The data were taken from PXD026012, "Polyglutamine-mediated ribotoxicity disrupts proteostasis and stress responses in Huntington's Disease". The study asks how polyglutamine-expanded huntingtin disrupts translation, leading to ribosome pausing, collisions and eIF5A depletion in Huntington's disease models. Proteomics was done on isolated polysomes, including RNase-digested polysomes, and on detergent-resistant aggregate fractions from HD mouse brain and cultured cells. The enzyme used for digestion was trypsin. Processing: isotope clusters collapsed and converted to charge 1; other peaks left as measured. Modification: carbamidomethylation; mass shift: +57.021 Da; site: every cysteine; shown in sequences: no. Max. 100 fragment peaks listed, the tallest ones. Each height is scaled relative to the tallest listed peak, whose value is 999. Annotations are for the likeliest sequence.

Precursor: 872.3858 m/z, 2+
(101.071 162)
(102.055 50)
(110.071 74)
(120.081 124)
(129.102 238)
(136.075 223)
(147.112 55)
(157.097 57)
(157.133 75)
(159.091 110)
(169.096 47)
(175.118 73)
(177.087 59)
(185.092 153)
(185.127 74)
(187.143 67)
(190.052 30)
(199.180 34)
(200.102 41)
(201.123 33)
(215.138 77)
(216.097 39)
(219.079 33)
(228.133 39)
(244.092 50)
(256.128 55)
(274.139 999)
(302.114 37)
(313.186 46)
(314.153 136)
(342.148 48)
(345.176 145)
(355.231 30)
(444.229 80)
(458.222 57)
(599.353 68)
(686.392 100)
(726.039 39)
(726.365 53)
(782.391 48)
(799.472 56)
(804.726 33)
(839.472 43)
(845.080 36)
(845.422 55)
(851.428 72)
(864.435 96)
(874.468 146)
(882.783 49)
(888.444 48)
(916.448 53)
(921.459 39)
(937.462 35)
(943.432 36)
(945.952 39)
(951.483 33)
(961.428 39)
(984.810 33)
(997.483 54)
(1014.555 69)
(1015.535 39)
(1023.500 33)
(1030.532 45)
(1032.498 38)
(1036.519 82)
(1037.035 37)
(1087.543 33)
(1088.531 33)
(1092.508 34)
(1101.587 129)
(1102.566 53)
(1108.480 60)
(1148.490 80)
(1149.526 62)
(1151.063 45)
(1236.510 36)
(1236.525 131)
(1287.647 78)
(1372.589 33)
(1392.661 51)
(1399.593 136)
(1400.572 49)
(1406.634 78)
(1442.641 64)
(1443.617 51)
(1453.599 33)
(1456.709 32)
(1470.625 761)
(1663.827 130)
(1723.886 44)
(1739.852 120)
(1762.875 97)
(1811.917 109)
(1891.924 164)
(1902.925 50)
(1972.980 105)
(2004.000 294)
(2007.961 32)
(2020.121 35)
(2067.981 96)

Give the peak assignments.
177.087 → y2+ +SA
274.139 → y3+ +P
345.176 → y4+ +A
244.092 → b2+ +EN
961.428 → b8+
1108.480 → b9+ +M[+15.9949]
1236.525 → b10+ +Q
1399.593 → b11+ +Y
1470.625 → b12+ +A
256.128 → y3-H2O+
943.432 → b8-H2O+
1406.634 → b12-CH4SO+
1453.599 → b12-NH3+
102.055 → a1+
216.097 → a2+
1442.641 → a12+
101.071 → imm. Q
120.081 → imm. F
136.075 → imm. Y

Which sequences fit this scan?
ENDFDRLAM[+15.9949]QYAPSA
ID confidence: confident
Other contenders: -

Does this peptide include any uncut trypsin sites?
1, on the C-terminal side of R6.